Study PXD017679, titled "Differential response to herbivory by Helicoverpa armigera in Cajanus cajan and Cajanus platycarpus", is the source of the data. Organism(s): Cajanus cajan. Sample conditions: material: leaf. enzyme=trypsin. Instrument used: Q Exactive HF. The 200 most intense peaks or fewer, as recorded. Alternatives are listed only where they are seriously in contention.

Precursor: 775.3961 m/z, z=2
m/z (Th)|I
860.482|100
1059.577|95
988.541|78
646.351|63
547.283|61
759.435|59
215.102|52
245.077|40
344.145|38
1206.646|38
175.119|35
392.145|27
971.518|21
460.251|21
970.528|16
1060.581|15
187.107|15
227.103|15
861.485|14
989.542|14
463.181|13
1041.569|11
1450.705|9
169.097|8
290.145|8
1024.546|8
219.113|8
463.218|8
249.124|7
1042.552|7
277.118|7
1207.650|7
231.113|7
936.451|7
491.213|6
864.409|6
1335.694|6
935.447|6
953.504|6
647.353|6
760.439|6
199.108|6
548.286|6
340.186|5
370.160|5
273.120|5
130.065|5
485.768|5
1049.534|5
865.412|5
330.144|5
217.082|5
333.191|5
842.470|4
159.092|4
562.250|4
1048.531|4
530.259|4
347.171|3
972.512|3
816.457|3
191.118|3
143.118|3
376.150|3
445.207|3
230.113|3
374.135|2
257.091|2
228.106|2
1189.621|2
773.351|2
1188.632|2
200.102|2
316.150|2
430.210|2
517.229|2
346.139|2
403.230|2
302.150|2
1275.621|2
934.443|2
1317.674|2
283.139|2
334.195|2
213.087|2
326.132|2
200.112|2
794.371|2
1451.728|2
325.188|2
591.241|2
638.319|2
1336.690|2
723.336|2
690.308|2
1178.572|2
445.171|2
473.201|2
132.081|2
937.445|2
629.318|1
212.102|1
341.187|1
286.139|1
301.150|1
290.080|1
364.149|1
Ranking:
  VDEFAQTLVSGLDR	0.99
Modified residues: none | Chemical formula: C67H108N18O24 | Intensity explained: 85% | Precursor neutral mass: 1548.778 Da | Residues whose order the peaks leave open: none
Fragment assignments: 175.119 [y1]; 187.107 [a2]; 191.118 [int(FA-CO)]; 200.102 [int(AQ)]; 212.102 [int(QT-H2O)]; 215.102 [b2]; 217.082 [int(DE-CO)]; 219.113 [int(FA)]; 230.113 [int(QT)]; 245.077 [int(DE)]; 249.124 [int(EF-CO)]; 273.120 [y2-NH3]; 277.118 [int(EF)]; 283.139 [int(AQT-H2O)]; 286.139 [int(GLD)]; 290.145 [y2]; 301.150 [int(AQT)]; 316.150 [a3]; 326.132 [b3-H2O]; 344.145 [b3]; 347.171 [int(FAQ)]; 374.135 [int(DEF-H2O)]; 392.145 [int(DEF)]; 403.230 [y3]; 460.251 [y4]; 463.181 [int(DEFA)]; 463.218 [a4]; 473.201 [b4-H2O]; 485.768 [y9-H2O++]; 491.213 [b4]; 530.259 [y5-NH3]; 547.283 [y5]; 548.286 [y5 isotope]; 562.250 [b5]; 646.351 [y6]; 647.353 [y6 isotope]; 690.308 [b6]; 759.435 [y7]; 760.439 [y7 isotope]; 773.351 [b7-H2O]; 842.470 [y8-H2O]; 860.482 [y8]; 861.485 [y8 isotope]; 970.528 [y9-H2O]; 971.518 [y9-NH3]; 988.541 [y9]; 989.542 [y9 isotope]; 1041.569 [y10-H2O]; 1042.552 [y10-NH3]; 1059.577 [y10]; 1060.581 [y10 isotope]; 1188.632 [y11-H2O]; 1189.621 [y11-NH3]; 1206.646 [y11]; 1207.650 [y11 isotope]; 1317.674 [y12-H2O]; 1335.694 [y12]; 1336.690 [y12 isotope]; 1450.705 [y13]